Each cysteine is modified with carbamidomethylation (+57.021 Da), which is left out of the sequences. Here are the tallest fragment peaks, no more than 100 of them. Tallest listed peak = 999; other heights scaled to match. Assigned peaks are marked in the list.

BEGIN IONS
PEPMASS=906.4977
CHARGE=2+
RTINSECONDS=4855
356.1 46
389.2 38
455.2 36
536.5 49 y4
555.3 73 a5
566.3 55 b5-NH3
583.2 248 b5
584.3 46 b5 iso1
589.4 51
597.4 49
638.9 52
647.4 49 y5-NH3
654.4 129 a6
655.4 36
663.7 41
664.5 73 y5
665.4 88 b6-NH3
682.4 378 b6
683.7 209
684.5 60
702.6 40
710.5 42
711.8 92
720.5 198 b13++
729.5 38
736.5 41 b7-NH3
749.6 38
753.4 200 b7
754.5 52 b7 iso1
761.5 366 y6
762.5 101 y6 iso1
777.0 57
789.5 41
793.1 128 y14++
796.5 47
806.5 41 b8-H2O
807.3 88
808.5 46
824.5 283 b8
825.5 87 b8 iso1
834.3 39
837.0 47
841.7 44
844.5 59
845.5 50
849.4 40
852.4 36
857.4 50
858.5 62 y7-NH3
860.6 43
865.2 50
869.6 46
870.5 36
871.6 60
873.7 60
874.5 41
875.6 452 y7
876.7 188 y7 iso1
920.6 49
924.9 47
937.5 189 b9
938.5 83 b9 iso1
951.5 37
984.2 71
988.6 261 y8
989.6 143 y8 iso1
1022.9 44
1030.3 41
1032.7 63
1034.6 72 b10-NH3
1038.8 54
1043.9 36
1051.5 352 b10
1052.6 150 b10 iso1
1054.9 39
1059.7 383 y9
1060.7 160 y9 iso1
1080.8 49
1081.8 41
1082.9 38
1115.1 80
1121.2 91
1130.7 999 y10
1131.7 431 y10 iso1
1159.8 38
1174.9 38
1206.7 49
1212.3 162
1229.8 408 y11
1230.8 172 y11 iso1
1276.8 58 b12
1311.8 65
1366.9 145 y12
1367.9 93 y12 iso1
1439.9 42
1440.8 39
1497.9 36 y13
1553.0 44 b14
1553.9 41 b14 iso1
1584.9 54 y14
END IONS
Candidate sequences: {"NISMHVAALNPQYILK": 0.99}
Mods: none
Molecular formula: C82H134N22O22S
Calculated monoisotopic mass: 1810.9764 Da
Precursor mass error: +2.5 ppm
Intensity explained: 71%
Backbone bonds with an ion: 13 of 15
From protein: Elongation factor Ts (tsf, Q601Z2)
Protein's organism: Mesomycoplasma hyopneumoniae

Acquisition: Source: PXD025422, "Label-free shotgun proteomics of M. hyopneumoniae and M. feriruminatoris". The study covers Mesomycoplasma hyopneumoniae 232 and Mycoplasma feriruminatoris. Recorded for this sample: strain: 232; material: cells; medium: Hayflick medium without glucose with 0.5% sodium pyruvate; time: 48 h growth. The protein sample was treated with trypsin for digestion. Acquired on LTQ Orbitrap Velos with CID. Low-resolution MS/MS; allow 0.5 m/z on fragment masses.